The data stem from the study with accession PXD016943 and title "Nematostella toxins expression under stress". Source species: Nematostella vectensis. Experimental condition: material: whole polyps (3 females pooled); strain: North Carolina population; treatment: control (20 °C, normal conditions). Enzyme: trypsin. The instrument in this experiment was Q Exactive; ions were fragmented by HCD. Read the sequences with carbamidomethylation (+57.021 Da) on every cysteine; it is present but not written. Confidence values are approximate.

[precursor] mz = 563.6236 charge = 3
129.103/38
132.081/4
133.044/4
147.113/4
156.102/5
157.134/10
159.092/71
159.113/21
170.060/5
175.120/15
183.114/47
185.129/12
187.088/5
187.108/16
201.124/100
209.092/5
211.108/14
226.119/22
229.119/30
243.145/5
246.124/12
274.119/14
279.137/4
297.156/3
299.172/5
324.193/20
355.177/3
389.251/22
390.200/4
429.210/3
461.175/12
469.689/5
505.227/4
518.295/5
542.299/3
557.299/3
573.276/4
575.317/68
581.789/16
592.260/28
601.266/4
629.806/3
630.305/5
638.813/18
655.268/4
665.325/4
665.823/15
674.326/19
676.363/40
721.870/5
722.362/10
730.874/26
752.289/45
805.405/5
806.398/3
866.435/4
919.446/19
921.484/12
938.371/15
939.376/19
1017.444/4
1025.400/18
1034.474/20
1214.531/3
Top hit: EVLANKDNETGETIR [99%]
PTMs: none | Elemental formula: C69H117N21O28 | Monoisotopic mass: 1687.8377 Da | Intensity explained: 53% | From protein: Stress-70 protein, mitochondrial (NEMVEDRAFT_v1g86017, A7RLN7) | Order not fixed by the main ion series: E1-V2, T13-I14
Matched peaks: internal LA-CO at 157.134, y1 at 175.120, internal LA at 185.129, a2 at 201.124, b2-H2O at 211.108, b2 at 229.119, internal NK at 243.145, internal LAN at 299.172, b3-H2O at 324.193, y3 at 389.251, internal ANKD at 429.210, y4 at 518.295, y5-H2O at 557.299, y10-NH3++ at 573.276, y5 at 575.317, y10++ at 581.789, y11-H2O++ at 629.806, y11-NH3++ at 630.305, y11++ at 638.813, y12-H2O++ at 665.325, y12-NH3++ at 665.823, y12++ at 674.326, y6 at 676.363, y13-H2O++ at 721.870, y13-NH3++ at 722.362, y13++ at 730.874, y7 at 805.405, b8-H2O at 866.435, y8 at 919.446, y9-NH3 at 1017.444, y9 at 1034.474